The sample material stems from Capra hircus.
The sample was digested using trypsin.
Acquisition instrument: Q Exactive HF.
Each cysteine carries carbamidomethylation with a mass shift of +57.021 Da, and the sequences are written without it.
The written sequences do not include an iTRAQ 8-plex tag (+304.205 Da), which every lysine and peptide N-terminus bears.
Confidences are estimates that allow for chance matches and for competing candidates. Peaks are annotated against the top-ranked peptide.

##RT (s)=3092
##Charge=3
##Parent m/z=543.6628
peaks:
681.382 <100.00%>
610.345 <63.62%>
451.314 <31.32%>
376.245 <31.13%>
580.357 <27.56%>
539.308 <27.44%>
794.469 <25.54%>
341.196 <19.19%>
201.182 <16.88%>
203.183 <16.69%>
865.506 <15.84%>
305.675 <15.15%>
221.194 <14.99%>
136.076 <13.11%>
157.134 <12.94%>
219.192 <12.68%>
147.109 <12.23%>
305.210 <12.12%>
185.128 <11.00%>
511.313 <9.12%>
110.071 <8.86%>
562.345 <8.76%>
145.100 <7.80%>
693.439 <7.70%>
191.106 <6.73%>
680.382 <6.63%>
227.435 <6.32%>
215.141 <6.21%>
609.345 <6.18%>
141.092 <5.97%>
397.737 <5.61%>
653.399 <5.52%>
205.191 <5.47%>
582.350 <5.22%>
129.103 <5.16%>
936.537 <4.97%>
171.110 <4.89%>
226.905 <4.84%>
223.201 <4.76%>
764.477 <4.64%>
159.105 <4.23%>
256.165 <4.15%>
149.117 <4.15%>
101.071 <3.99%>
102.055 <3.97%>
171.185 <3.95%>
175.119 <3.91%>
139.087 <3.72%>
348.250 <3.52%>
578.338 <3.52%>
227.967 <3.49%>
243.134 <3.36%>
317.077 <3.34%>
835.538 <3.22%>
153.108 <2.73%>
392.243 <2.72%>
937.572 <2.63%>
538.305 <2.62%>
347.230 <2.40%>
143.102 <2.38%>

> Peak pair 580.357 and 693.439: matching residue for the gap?
The spacing comes out at 113.082. That corresponds to leucine or isoleucine (L/I), residue mass 113.084.

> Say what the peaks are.
451.31 y1, 580.36 y2, 693.44 y3, 764.48 y4, 376.25 b1, 539.31 b2, 610.35 b3, 681.38 b4, 794.47 b5, 865.51 b6, 936.54 b7, 562.35 y2-H2O, 348.25 a1, 511.31 a2, 582.35 a3, 157.13 internal AL-CO, 185.13 internal AL, 243.13 internal LE, 256.17 internal AAL, 102.06 Imm-E, 136.08 Imm-Y, 305.21 whole tag

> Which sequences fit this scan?
#1 AYAALAALEK, probability 0.99

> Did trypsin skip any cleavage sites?
Count: 0.

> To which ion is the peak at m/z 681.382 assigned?
The annotation at m/z 681.382 is b4, which stands for the first 4 residues (AYAA), charge 1+.

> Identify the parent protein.
Interleukin enhancer-binding factor 3 (A0A8C2NLQ1), residues 582 to 591 (shared; other genes: 3).

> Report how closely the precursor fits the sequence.
The calculated m/z comes out at 543.6659, for an error of -5.7 ppm.